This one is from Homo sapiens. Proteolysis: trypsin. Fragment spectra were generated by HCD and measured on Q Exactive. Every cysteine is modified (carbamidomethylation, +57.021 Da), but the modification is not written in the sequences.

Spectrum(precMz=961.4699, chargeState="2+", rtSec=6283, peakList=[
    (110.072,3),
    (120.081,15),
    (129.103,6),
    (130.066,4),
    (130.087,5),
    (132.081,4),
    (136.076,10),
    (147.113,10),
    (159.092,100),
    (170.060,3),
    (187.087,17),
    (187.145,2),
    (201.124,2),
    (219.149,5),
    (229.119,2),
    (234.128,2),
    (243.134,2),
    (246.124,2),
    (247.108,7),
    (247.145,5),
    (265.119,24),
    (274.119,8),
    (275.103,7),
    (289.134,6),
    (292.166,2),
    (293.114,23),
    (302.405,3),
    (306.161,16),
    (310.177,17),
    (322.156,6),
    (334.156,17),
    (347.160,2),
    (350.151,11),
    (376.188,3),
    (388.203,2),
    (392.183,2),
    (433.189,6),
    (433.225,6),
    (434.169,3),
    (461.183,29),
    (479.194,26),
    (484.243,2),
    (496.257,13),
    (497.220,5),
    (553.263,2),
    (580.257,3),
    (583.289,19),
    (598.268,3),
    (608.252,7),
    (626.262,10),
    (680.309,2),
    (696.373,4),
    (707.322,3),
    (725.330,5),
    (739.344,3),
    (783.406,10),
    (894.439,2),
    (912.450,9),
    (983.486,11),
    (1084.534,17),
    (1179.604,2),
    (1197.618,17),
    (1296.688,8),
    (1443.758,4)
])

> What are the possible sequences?
#1 EYWFVLTAESLSWYK - 99%

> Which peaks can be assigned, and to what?
immonium F = 120.08 | y1-18 = 129.10 | y1-17 = 130.09 | immonium Y = 136.08 | y1 = 147.11 | immonium W = 159.09 | int. SL = 201.12 | int. FV-28 = 219.15 | int. SW-28 = 246.12 | int. FV = 247.15 | a2 = 265.12 | int. SW = 274.12 | b2-18 = 275.10 | y2-18 = 292.17 | b2 = 293.11 | int. WF-28 = 306.16 | y2 = 310.18 | int. YW-28 = 322.16 | int. WF = 334.16 | int. YW = 350.15 | int. WFV = 433.23 | b3-18 = 461.18 | b3 = 479.19 | y3 = 496.26 | int. YWF = 497.22 | y4 = 583.29 | a4 = 598.27 | b4-18 = 608.25 | b4 = 626.26 | y5 = 696.37 | b5-18 = 707.32 | b5 = 725.33 | y6 = 783.41 | y7-18 = 894.44 | y7 = 912.45 | y8 = 983.49 | y9 = 1084.53 | y10-18 = 1179.60 | y10 = 1197.62 | y11 = 1296.69 | y12 = 1443.76

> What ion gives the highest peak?
The signal at m/z 159.092 is annotated immonium W: the immonium ion of tryptophan.

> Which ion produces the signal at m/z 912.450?
That's y7 at m/z 912.450, in other words the last 7 residues (ESLSWYK), charge 1+.

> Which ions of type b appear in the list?
b2, b3, b4 and b5.

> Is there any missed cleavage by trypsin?
Count: 0.